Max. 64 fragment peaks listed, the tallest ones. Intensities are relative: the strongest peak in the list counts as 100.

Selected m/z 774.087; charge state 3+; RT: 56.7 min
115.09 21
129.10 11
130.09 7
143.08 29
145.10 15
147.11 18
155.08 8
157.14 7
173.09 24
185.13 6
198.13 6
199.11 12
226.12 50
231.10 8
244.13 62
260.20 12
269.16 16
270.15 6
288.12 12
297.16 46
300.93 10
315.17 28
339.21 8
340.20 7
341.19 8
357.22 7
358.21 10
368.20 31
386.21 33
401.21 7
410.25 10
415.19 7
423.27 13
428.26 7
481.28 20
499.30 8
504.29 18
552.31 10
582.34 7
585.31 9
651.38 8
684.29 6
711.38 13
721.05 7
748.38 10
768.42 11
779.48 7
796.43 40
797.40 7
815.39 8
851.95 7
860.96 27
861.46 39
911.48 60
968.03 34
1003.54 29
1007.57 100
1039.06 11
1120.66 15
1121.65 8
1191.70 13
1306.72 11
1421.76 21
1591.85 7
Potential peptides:
#1 AATAALTEGIDDALPMKVEYLK (confident, 99%)
Elemental formula: C103H170N24O34S; Intensity explained: 88%; Source protein: Aminotransferase (CKN69_07995, A0A7Z8G448); Residues: 277-298; Measured neutral mass: 2319.239 Da
Assigned peaks:
- y8, 1007.57
- b3, 244.13
- y16 2+, 911.48
- b3-H2O, 226.12
- b4-H2O, 297.16
- y14 2+, 796.43
- y15 2+ M+1, 861.46
- y17 2+, 968.03
- b5, 386.21
- b5-H2O, 368.20
- y18 2+, 1003.54
- b2, 143.08
- b4, 315.17
- y15 2+, 860.96
- internal AT, 173.09
- a2, 115.09
- y12, 1421.76
- b6-H2O, 481.28
- y1, 147.11
- y8 2+, 504.29
- y9, 1120.66
- internal AT-CO, 145.10
- y10, 1191.70
- y3, 423.27
- y12 2+, 711.38
- y2, 260.20
- internal TEG, 288.12
- y19 2+, 1039.06
- y1-H2O, 129.10
- prec-NH3 3+, 768.42
- y11, 1306.72
- internal PMKVEY, 748.38
- y4, 552.31
- a5, 358.21
- b6, 499.30
- internal TE, 231.10
- internal AT-H2O, 155.08
- y5, 651.38
- internal KVE-H2O, 339.21
- y6, 779.48
- y14, 1591.85
- internal KVE, 357.22
- b7-H2O, 582.34
- y1-NH3, 130.09
- y15-H2O 2+, 851.95
- internal EGID, 415.19
- internal AL-CO, 157.14
- internal AL, 185.13

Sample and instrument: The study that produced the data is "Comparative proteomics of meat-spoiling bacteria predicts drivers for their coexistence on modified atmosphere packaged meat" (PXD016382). Sample details: material: bacterial cells; medium: meat simulation medium; time: exponential growth phase. The digesting enzyme was trypsin. Run on Q Exactive HF-X, fragmented with HCD.